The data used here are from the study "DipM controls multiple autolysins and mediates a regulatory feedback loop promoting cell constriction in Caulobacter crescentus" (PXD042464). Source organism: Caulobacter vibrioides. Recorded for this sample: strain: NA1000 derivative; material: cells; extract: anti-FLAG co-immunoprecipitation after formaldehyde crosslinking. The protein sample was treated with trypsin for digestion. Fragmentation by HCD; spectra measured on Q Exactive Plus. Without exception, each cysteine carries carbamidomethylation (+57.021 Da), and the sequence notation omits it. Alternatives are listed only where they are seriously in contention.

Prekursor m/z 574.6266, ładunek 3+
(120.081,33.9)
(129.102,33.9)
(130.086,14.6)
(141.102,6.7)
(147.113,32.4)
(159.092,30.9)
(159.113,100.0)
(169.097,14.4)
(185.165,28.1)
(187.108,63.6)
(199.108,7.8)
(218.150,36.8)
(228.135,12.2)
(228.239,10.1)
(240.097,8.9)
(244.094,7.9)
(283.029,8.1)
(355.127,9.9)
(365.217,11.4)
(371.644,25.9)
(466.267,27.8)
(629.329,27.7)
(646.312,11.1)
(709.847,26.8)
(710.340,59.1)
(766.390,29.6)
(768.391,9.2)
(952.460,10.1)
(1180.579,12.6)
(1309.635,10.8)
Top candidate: VSVQQDLWHYTFAK
Certainty: 99%
Formula: C81H116N20O22
Calculated mass: 1720.8573 Da
Precursor mass error: +0.4 ppm
Protein's organism: Caulobacter vibrioides
Ions assigned:
159.113 a2
187.108 b2
710.340 y11-NH3²⁺
218.150 y2
129.102 y1-H2O
120.081 imm(F)
147.113 y1
159.092 imm(W)
766.390 y6
466.267 y4
629.329 y5
709.847 y11-H2O²⁺
130.086 y1-NH3
169.097 b2-H2O
1180.579 y9
228.135 int. VQ
365.217 y3
646.312 y10-NH3²⁺
952.460 y7
768.391 y12²⁺
244.094 int. QD